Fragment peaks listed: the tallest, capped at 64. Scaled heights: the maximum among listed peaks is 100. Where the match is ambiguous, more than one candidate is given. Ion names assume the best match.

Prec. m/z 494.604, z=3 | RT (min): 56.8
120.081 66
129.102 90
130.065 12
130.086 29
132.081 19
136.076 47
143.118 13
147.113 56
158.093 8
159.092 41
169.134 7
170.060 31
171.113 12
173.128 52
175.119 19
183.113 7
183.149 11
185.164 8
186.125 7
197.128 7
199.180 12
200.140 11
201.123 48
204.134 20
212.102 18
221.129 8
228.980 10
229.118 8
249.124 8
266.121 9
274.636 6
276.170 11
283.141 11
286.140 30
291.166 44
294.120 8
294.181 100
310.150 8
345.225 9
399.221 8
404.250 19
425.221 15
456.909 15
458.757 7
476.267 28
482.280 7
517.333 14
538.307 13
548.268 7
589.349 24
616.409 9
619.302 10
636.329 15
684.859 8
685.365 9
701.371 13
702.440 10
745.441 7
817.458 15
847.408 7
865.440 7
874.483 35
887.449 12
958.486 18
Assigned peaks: y1 +K at 147.11 | y2 +F at 294.18 | y3 +M at 425.22 | y4 +L at 538.31 | y5 +Y at 701.37 | y6 +W at 887.45 | y7 +A at 958.49 | y10(2+) +NAK at 636.33 | y11(2+) +P at 684.86 | y11(3+) at 456.91 | y1-H2O at 129.10 | y1-NH3 at 130.09 | y2-H2O at 276.17 | a2 at 183.15 | PNA internal at 283.14 | Imm-F at 120.08 | Imm-Y at 136.08 | Imm-W at 159.09 | y11(2+) M+1 at 685.37
Putative peptide: LPNAKAWYLMFK (near certain)
Modifications: none | Molecular formula: C73H108N16O15S | Bonds covered: 9 of 11

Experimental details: The sample: organism: Metallosphaera javensis; material: whole cells; treatment: none (host monoculture). Proteins were proteolysed with trypsin. Setup: Orbitrap Exploris 480, HCD.